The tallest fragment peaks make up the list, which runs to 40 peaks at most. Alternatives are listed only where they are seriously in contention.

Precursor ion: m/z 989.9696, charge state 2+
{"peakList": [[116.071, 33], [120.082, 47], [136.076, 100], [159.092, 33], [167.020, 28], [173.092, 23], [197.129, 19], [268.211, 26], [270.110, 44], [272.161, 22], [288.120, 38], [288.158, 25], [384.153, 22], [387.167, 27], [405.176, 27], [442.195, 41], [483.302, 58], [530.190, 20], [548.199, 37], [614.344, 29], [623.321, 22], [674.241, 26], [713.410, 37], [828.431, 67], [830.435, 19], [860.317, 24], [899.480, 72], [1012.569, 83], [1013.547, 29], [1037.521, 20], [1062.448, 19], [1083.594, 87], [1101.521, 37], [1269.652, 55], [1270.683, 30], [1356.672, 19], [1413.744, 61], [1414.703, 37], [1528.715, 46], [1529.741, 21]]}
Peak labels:
mz,ion
136.076,imm Y
159.092,imm W
268.211,y2
270.110,b3-18
288.120,b3
483.302,y4
548.199,b5-18
614.344,y5
713.410,y6
828.431,y7
899.480,y8
1012.569,y9
1062.448,b10-18
1083.594,y10
1413.744,y13
Rank 1: EGTYDGSWALADVMSQLK(+8) (prob. 0.99)
Elemental formula: C80[13C]6H131N19[15N]2O30S
Theoretical neutral mass: 1977.9233 Da
Explained intensity: 52%
Bond coverage: 10 of 17
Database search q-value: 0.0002
Source protein: Probable ATP-dependent RNA helicase DDX27 (DDX27, Q96GQ7)
Position in protein: 61-78
Taxon: Homo sapiens
Measured neutral mass: 1977.925 Da
Order not fixed by the main ion series: E1-T3, Y4-D5, G6-W8, S15-Q16, L17-K18

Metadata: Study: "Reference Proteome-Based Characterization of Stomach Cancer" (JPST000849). Derived from Homo sapiens. Sample conditions: strain: SNU-16; material: cells; health: stomach cancer; fraction: fraction 6. Protein digestion was performed with trypsin. Mass spectrometer: Q Exactive. Fragmentation method: HCD.